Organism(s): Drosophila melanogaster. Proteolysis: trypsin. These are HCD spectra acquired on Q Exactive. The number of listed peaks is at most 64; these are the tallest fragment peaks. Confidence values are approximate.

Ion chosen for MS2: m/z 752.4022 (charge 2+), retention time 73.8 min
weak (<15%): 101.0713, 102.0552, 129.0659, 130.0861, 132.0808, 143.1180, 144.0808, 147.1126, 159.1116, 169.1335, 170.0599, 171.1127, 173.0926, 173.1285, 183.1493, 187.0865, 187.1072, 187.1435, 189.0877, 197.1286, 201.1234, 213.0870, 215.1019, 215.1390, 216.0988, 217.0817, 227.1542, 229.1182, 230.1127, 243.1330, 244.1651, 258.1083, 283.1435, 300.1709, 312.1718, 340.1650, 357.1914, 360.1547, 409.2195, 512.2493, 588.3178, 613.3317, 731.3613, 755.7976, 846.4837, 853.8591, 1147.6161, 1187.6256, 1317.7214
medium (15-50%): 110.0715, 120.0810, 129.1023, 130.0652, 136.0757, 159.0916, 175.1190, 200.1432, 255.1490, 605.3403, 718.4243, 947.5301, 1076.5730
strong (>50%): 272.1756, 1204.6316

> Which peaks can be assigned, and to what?
* 175.1190 = y1 +R
* 409.2195 = y3 +SF
* 605.3403 = y5 +PV
* 718.4243 = y6 +L
* 846.4837 = y7 +Q
* 947.5301 = y8 +T
* 1076.5730 = y9 +E
* 1147.6161 = y10 +A
* 1204.6316 = y11 +G
* 1317.7214 = y12 +I
* 300.1709 = b2 +WI
* 357.1914 = b3 +G
* 588.3178 = y5-NH3
* 272.1756 = a2
* 129.0659 = internal-GA
* 143.1180 = internal-IG-CO
* 159.1116 = internal-VS-CO
* 169.1335 = internal-PV-CO
* 171.1127 = internal-IG
* 187.1072 = internal-VS
* 197.1286 = internal-PV
* 230.1127 = internal-TQ
* 258.1083 = internal-GAE
* 101.0713 = imm(Q)
* 102.0552 = imm(E)
* 120.0810 = imm(F)
* 159.0916 = imm(W)

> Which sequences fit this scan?
WIGAETQLPVSFR
Assignment confidence: near certain

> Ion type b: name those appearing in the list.
b2 and b3.

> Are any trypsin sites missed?
No.